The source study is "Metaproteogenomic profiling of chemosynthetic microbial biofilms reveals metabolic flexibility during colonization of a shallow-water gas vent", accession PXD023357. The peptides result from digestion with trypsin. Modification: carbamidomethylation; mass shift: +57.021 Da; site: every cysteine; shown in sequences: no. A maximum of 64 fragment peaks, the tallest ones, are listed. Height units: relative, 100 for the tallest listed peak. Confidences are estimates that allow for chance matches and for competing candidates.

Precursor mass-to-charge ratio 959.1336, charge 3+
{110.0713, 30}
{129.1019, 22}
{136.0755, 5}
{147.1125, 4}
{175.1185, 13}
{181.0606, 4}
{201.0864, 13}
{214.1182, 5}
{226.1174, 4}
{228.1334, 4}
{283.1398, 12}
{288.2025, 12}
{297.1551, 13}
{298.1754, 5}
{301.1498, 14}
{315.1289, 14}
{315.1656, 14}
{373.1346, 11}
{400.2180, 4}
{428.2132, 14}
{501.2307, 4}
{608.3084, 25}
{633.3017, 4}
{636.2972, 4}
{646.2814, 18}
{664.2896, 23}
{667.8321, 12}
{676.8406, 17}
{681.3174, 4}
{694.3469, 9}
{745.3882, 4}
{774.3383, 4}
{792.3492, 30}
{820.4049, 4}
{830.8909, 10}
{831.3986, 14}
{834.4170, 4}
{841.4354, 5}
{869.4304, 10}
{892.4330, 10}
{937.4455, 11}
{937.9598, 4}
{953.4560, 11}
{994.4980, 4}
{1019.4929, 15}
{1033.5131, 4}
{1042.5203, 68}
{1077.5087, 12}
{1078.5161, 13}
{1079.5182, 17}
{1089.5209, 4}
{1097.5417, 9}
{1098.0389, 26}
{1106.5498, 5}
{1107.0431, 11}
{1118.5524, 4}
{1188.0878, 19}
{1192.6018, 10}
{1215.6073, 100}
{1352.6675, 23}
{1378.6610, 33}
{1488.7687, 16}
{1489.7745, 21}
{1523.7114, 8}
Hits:
  AEGENYKPLSFGMVHPVSTHNYELR, 99%
Modifications: none; Calculated monoisotopic mass: 2874.3759 Da; Error: +1.1 ppm; Share of listed intensity explained: 60%; Observed mass: 2874.379 Da
What each peak is: y1 +R 175.1185; y2 +L 288.2025; y5 +NYE 694.3469; y6 +H 831.3986; y8 +ST 1019.4929; y9 +V 1118.5524; y10 +P 1215.6073; y10(2+) 608.3084; y11 +H 1352.6675; y11(2+) 676.8406; y14(2+) +GMV 820.4049; y16(2+) +SF 937.4455; y18(2+) +PL 1042.5203; y19(2+) +K 1106.5498; y20(2+) +Y 1188.0878; y23(3+) +GEN 892.4330; b2 +AE 201.0864; b7 792.3492; b10 +PLS 1089.5209; b14 1523.7114; b15(2+) +H 830.8909; y3-17 400.2180; y11-18(2+) 667.8321; y18-18(2+) 1033.5131; y19-17(2+) 1098.0389; b7-18 774.3383; precursor-17(3+) 953.4560; int PLS 298.1754; int PLSFGM 633.3017; imm. H 110.0713; imm. Y 136.0755; y19(2+) isotope 1107.0431